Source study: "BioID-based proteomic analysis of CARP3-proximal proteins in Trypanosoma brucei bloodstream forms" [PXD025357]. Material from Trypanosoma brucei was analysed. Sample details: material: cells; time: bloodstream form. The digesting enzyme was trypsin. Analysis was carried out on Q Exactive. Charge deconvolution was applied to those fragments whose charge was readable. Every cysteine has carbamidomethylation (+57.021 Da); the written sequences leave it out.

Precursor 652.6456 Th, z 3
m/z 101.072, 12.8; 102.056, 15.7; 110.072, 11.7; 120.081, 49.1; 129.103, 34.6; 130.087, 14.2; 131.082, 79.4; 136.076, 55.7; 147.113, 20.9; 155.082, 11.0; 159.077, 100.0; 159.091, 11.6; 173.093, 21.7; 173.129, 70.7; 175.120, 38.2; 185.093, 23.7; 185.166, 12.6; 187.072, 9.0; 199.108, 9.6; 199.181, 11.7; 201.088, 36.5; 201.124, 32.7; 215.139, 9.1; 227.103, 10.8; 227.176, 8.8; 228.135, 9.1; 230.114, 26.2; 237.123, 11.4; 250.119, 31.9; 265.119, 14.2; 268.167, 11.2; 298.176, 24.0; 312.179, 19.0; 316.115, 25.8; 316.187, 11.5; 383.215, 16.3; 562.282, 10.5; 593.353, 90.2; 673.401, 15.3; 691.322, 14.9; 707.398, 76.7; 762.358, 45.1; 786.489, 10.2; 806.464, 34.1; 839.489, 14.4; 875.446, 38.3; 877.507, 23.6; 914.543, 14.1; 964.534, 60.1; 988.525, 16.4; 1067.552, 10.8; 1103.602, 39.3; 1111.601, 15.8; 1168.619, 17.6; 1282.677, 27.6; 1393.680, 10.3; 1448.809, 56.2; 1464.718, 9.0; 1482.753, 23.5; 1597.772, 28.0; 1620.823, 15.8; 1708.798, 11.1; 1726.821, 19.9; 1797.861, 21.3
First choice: SAAEDAENGFSAVNPLAHR (near certain, 99%)
Theoretical neutral mass: 1954.9133 Da; Precursor mass error: +0.8 ppm; Backbone bonds with an ion: 15 of 18; Neutral mass: 1954.915 Da
Peak identities:
| m/z | ion |
|---|---|
| 159.08 | b2 |
| 593.35 | y5 |
| 131.08 | a2 |
| 707.40 | y6 |
| 964.53 | y9 |
| 120.08 | immonium F |
| 175.12 | y1 |
| 201.09 | int AE |
| 806.46 | y7 |
| 1597.77 | y15 |
| 1282.68 | y12 |
| 230.11 | b3 |
| 316.12 | int AED |
| 877.51 | y8 |
| 1482.75 | y14 |
| 173.09 | int AE-CO |
| 1797.86 | y17 |
| 1726.82 | y16 |
| 312.18 | y2 |
| 1168.62 | y11 |
| 383.22 | y3 |
| 1111.60 | y10 |
| 102.06 | immonium E |
| 110.07 | immonium H |
| 1708.80 | y16-H2O |
| 187.07 | int DA |